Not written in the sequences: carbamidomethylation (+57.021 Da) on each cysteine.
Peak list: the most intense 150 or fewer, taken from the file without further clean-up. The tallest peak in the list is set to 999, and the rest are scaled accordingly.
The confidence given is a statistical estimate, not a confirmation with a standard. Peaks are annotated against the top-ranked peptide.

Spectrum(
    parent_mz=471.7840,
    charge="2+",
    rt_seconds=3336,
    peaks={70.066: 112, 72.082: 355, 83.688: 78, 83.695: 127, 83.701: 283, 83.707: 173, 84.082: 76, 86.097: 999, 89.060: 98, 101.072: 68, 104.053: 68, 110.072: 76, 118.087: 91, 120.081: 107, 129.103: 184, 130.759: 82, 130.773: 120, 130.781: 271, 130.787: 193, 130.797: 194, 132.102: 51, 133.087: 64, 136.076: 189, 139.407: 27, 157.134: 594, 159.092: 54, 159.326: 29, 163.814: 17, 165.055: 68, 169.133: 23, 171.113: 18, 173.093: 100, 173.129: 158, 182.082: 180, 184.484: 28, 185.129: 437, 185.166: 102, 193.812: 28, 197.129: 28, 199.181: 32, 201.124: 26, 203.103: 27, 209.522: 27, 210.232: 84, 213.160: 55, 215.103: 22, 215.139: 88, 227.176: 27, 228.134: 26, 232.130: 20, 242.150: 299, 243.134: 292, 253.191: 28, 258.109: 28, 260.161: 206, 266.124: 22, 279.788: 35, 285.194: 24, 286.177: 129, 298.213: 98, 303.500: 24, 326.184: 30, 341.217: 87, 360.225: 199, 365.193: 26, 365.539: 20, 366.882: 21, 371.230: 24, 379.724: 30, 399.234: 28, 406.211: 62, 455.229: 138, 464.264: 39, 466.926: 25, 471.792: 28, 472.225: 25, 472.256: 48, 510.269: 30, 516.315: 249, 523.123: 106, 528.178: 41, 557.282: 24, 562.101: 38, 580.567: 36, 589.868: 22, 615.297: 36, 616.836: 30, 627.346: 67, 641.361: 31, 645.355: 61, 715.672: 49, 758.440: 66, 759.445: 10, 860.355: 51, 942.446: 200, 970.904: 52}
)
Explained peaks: 118.087 y1, 232.130 y2, 360.225 y3, 516.315 y5, 645.355 y6, 758.440 y7, 379.724 y7++, 185.129 b2, 298.213 b3, 215.103 y2-NH3, 627.346 y6-H2O, 157.134 a2, 285.194 internal GVK, 399.234 internal GVKN, 72.082 imm(V), 84.082 imm(K-NH3), 86.097 imm(L/I), 759.445 y7 isotope
Proposed sequence: ALLEGVKNV
ID confidence: 99%
Modifications: none; Molecular formula: C42H75N11O13; Error: -1.2 ppm; Bonds covered: 6 of 8; Organism: Homo sapiens; Measured neutral mass: 941.553 Da; Order not fixed by the main ion series: A1-L2, G5-V6

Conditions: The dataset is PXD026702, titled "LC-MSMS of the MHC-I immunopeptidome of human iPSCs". Sampled organism(s): Homo sapiens. The study profiles MHC class I-presented peptides of human induced pluripotent stem cells to find pluripotency-associated peptides that could serve as shared tumor-specific antigens. Three iPSC lines were analysed either untreated or after interferon gamma treatment to raise MHC-I levels, each in two technical injections. Undigested sample; no protease applied. Instrument of acquisition: Q Exactive HF.